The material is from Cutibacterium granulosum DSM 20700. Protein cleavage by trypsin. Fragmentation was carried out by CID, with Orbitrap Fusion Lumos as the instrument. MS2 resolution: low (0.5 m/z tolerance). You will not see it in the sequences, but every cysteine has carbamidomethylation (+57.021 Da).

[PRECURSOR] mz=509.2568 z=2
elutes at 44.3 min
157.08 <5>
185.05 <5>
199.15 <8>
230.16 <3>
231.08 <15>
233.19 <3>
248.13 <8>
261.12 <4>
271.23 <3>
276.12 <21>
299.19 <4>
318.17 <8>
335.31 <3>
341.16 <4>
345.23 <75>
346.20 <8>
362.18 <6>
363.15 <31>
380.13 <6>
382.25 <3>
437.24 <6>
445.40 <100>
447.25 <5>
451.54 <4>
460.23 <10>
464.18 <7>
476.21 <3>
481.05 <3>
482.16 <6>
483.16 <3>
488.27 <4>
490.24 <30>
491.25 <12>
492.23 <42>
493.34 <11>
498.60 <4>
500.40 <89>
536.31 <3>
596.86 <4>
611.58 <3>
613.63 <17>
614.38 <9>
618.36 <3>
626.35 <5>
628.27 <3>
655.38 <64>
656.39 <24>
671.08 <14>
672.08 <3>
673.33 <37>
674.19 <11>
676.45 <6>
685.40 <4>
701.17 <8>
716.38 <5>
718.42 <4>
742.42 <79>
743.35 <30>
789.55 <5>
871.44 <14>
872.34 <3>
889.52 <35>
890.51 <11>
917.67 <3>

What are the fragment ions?
y3+ (345.23) | y5+ (655.38) | y6+ (742.42) | y7+ (889.52) | y7++ (445.40) | b3+ (276.12) | b4+ (363.15) | b6+ (673.33) | b8+ (871.44) | y2-H2O+ (230.16) | y2-NH3+ (231.08) | y4-H2O+ (490.24) | b5-H2O+ (492.23) | precursor-H2O++ (500.40) | b5-H2O+ isotope (493.34) | y5+ isotope (656.39) | b6+ isotope (674.19) | y6+ isotope (743.35) | b8+ isotope (872.34) | y7+ isotope (890.51)

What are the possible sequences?
GAFSFYPTK - 99%

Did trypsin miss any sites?
Zero.

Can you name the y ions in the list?
y3, y5, y6 and y7.